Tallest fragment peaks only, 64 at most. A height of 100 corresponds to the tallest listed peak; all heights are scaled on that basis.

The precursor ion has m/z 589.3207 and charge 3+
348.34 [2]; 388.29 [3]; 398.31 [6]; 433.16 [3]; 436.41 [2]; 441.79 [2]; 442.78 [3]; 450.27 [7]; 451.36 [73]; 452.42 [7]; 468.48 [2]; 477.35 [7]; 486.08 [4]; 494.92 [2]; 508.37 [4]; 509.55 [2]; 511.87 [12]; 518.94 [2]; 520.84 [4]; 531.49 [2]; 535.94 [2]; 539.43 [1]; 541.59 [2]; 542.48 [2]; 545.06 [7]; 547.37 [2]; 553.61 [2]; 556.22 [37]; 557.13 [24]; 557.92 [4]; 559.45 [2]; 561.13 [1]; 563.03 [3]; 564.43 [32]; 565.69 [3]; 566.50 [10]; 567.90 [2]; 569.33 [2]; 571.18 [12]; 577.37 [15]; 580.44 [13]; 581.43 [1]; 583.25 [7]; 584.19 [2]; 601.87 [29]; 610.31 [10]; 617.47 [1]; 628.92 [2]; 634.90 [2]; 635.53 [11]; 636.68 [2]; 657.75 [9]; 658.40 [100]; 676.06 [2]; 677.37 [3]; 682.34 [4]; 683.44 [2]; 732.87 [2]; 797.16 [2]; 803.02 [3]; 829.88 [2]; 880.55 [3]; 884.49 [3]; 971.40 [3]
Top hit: [TMTpro]-MFVDSSC[Carbamidomethyl]ALK[TMTpro], 99%
Modified residues: a TMTpro tag on the N-terminus, carbamidomethylation on C7 and a TMTpro tag on K10; Chemical formula: C65[13C]14H130N14[15N]4O22S2; Monoisotopic mass: 1764.9400 Da; Intensity explained: 54%; Species: Homo sapiens
Labelled peaks:
348.34 [2] (n/a); 388.29 [3] (n/a); 398.31 [6] (y4++); 433.16 [3] (n/a); 436.41 [2] (n/a); 441.79 [2] (n/a); 442.78 [3] (b5++); 450.27 [7] (n/a); 451.36 [73] (y1); 452.42 [7] (y1 iso1); 468.48 [2] (n/a); 477.35 [7] (n/a); 486.08 [4] (n/a); 494.92 [2] (n/a); 508.37 [4] (n/a); 509.55 [2] (n/a); 511.87 [12] (n/a); 518.94 [2] (n/a); 520.84 [4] (n/a); 531.49 [2] (n/a); 535.94 [2] (n/a); 539.43 [1] (n/a); 541.59 [2] (n/a); 542.48 [2] (n/a); 545.06 [7] (n/a); 547.37 [2] (y2-NH3); 553.61 [2] (n/a); 556.22 [37] (n/a); 557.13 [24] (n/a); 557.92 [4] (n/a); 559.45 [2] (n/a); 561.13 [1] (n/a); 563.03 [3] (n/a); 564.43 [32] (y2); 565.69 [3] (n/a); 566.50 [10] (b7++); 567.90 [2] (n/a); 569.33 [2] (n/a); 571.18 [12] (n/a); 577.37 [15] (n/a); 580.44 [13] (n/a); 581.43 [1] (n/a); 583.25 [7] (n/a); 584.19 [2] (n/a); 601.87 [29] (b8++); 610.31 [10] (n/a); 617.47 [1] (n/a); 628.92 [2] (n/a); 634.90 [2] (n/a); 635.53 [11] (y3); 636.68 [2] (y3 iso1); 657.75 [9] (n/a); 658.40 [100] (b9++); 676.06 [2] (n/a); 677.37 [3] (n/a); 682.34 [4] (b3); 683.44 [2] (b3 iso1); 732.87 [2] (n/a); 797.16 [2] (n/a); 803.02 [3] (n/a); 829.88 [2] (n/a); 880.55 [3] (n/a); 884.49 [3] (b5); 971.40 [3] (b6)

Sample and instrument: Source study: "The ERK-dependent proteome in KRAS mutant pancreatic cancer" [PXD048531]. In terms of species, the sample is from Homo sapiens. Experimental condition: material: cultured cells; health: pancreatic ductal adenocarcinoma (KRAS mutant); extract: total peptides (global proteome); multiplexed conditions: SCH772984 1 uM vs vehicle (DMSO), 1 h and 24 h; fraction: 16. The enzyme used for digestion was trypsin. These are CID spectra acquired on Orbitrap Fusion Lumos. The fragment scans are low resolution (about ±0.5 m/z).